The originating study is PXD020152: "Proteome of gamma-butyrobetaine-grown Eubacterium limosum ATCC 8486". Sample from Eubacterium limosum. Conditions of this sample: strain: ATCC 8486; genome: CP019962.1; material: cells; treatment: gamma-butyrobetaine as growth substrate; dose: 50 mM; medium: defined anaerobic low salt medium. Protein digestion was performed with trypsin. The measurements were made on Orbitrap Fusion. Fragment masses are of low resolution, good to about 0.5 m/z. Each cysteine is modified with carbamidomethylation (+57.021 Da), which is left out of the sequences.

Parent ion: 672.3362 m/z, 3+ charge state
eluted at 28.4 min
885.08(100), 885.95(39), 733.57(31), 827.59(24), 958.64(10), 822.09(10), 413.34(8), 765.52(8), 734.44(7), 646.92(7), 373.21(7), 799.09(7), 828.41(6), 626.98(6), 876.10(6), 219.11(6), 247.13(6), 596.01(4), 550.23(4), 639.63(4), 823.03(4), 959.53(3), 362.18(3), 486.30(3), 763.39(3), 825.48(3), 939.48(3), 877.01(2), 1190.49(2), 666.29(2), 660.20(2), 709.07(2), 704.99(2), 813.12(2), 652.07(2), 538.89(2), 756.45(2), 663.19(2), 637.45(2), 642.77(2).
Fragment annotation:
| m/z | ion |
|---|---|
| 219.11 | a2 |
| 247.13 | b2 |
| 362.18 | b3 |
| 373.21 | y3 |
| 413.34 | y7++ |
| 486.30 | y4 |
| 550.23 | b5 |
| 596.01 | b12++ |
| 626.98 | y12++ |
| 704.99 | y13++ |
| 709.07 | b14++ |
| 733.57 | y14++ |
| 763.39 | b7 |
| 765.52 | b15++ |
| 799.09 | y15++ |
| 822.09 | b16++ |
| 825.48 | y7 |
| 827.59 | y16++ |
| 876.10 | y17-H2O++ |
| 885.08 | y17++ |
| 939.48 | y9 |
| 958.64 | y18++ |
| 1190.49 | b12 |
Candidates, best first:
1. VFDGMGRPTDGGPEIIPEK (confident)
Measured neutral mass: 2013.987 Da